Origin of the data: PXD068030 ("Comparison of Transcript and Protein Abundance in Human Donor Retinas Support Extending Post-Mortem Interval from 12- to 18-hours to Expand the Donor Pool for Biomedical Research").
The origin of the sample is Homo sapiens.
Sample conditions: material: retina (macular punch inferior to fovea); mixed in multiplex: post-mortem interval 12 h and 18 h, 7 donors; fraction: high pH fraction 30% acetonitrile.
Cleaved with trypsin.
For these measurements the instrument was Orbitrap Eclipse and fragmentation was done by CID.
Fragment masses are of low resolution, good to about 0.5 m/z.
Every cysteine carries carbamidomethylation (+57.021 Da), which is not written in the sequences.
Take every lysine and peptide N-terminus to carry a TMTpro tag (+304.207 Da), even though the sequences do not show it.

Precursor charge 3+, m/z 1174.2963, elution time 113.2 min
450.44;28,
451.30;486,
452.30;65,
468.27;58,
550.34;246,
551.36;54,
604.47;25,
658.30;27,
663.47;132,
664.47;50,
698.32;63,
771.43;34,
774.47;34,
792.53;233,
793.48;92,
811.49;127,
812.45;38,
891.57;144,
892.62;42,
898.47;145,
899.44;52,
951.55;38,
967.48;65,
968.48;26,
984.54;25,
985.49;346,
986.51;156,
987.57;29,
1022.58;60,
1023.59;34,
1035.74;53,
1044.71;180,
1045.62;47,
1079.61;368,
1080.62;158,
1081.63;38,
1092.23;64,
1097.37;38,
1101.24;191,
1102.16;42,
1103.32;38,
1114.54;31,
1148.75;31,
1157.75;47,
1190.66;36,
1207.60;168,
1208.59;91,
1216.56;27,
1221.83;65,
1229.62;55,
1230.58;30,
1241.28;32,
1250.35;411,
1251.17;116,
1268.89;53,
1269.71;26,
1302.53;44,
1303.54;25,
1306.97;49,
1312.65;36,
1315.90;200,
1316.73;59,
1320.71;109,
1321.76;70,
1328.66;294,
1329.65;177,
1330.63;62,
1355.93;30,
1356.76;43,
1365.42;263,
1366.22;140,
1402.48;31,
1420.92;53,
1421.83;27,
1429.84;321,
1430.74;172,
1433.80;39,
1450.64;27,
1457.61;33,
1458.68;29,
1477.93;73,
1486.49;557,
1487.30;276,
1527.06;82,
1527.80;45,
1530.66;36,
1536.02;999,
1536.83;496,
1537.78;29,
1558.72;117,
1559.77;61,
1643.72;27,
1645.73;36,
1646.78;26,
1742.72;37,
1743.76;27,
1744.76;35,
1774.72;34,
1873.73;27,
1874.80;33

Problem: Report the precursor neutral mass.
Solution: The m/z less the proton mass (1.00728), all multiplied by 3, is 3519.867 Da.

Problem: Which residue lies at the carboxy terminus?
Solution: Lysine, K.

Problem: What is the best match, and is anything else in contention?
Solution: YTELSSPFVTESQQDALLQGMVELVK - secure

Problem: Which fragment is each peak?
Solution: 451.30 -> y1; 550.34 -> y2; 663.47 -> y3; 792.53 -> y4; 891.57 -> y5; 1022.58 -> y6; 1079.61 -> y7; 1207.60 -> y8; 1320.71 -> y9; 1433.80 -> y10; 1268.89 -> y20 2+; 468.27 -> b1; 698.32 -> b3; 811.49 -> b4; 898.47 -> b5; 985.49 -> b6; 1229.62 -> b8; 1328.66 -> b9; 1558.72 -> b11; 1645.73 -> b12; 951.55 -> b14 2+; 1044.71 -> b16 2+; 1101.24 -> b17 2+; 1157.75 -> b18 2+; 1250.35 -> b20 2+; 1315.90 -> b21 2+; 1365.42 -> b22 2+; 1429.84 -> b23 2+; 1486.49 -> b24 2+; 1536.02 -> b25 2+; 774.47 -> y4-H2O; 1190.66 -> y8-NH3; 967.48 -> b6-H2O; 1527.06 -> b25-H2O 2+ or y25 2+; 452.30 -> y1 iso1; 664.47 -> y3 iso1; 793.48 -> y4 iso1; 812.45 -> b4 iso1; 892.62 -> y5 iso1; 899.44 -> b5 iso1; 968.48 -> b6-H2O iso1; 986.51 -> b6 iso1; 1023.59 -> y6 iso1; 1080.62 -> y7 iso1; 1208.59 -> y8 iso1; 1230.58 -> b8 iso1; 1321.76 -> y9 iso1; 1329.65 -> b9 iso1; 1559.77 -> b11 iso1; 1646.78 -> b12 iso1

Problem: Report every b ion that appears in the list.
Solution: b1, b3, b4, b5, b6, b8, b9, b11, b12, b14, b16, b17, b18, b20, b21, b22, b23, b24 and b25.

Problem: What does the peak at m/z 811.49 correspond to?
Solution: The annotation at m/z 811.49 is b4, which stands for the first 4 residues (YTEL), charge 1+.